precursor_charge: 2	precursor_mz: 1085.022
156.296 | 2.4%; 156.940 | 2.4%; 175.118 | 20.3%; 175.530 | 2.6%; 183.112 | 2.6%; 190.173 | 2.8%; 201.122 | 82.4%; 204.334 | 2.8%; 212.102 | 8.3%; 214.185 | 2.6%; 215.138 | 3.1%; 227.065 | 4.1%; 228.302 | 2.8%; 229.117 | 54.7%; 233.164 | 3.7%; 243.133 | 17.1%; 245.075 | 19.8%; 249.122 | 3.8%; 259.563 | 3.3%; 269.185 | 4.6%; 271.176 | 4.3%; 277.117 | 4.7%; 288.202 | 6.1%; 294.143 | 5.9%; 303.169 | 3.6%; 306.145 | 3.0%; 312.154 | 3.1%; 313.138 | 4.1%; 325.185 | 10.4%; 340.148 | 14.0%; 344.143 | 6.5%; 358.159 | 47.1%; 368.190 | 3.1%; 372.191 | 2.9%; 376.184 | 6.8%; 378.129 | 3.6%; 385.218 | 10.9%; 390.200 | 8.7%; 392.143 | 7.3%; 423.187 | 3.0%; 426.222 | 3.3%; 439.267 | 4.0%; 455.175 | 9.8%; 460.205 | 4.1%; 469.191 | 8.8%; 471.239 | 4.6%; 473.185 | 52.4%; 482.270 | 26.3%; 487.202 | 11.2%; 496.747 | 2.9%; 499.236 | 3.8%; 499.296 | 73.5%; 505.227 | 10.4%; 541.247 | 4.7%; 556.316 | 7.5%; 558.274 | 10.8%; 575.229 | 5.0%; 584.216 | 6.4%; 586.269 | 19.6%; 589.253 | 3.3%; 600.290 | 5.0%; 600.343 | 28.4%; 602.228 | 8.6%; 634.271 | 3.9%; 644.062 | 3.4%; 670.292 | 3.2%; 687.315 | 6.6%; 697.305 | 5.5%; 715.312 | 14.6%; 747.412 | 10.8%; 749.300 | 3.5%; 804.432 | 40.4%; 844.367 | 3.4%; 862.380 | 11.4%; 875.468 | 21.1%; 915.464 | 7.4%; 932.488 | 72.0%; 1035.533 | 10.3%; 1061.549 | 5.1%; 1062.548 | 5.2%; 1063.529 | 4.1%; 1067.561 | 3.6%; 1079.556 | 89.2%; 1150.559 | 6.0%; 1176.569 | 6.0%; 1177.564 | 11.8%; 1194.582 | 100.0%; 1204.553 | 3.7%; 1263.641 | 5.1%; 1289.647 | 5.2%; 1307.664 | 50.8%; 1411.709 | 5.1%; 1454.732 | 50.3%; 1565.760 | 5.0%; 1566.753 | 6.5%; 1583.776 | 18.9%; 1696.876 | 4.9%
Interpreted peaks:
- y1 +R, 175.118
- y2 +L, 288.202
- y4 +PN, 499.296
- y5 +T, 600.343
- y6 +F, 747.412
- y7 +G, 804.432
- y8 +A, 875.468
- y9 +G, 932.488
- y10 +F, 1079.556
- y11 +D, 1194.582
- y12 +I, 1307.664
- y13 +F, 1454.732
- y14 +E, 1583.776
- b2 +DI, 229.117
- b3 +E, 358.159
- b4 +D, 473.185
- b5 +L, 586.269
- b6 +E, 715.312
- b7 +F, 862.380
- y2-NH3, 271.176
- y3-NH3, 385.218
- y4-NH3, 482.270
- y9-NH3, 915.464
- y10-H2O, 1061.549
- y11-H2O, 1176.569
- y11-NH3, 1177.564
- y12-H2O, 1289.647
- y14-H2O, 1565.760
- y14-NH3, 1566.753
- b3-H2O, 340.148
- b4-H2O, 455.175
- b6-H2O, 697.305
- b7-H2O, 844.367
- a2, 201.122
- a5, 558.274
- a6, 687.315
- internal PN, 212.102
- internal IE-CO, 215.138
- internal ED-H2O, 227.065
- internal IE, 243.133
- internal ED, 245.075
- internal FT, 249.122
- internal EF, 277.117
- internal GFT, 306.145
- internal PNL, 325.185
- internal LEF-H2O, 372.191
- internal FID, 376.184
- internal LEF, 390.200
- internal IEDL, 471.239
- internal EDLE, 487.202
- internal DLEF, 505.227
- y10-H2O isotope, 1062.548
Shortlist: {"DIEDLEFIDFGAGFTPNLR": "firm"}
Mods: none
Protein match: methylmalonyl-CoA mutase (Fjoh_0014, A5FP21)
Protein positions: 46-64
Protein's organism: Flavobacterium johnsoniae

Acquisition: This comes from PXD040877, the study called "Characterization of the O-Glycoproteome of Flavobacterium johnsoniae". Organism of origin: Flavobacterium johnsoniae UW101. Digestion: trypsin. Instrument used: Orbitrap Fusion Lumos.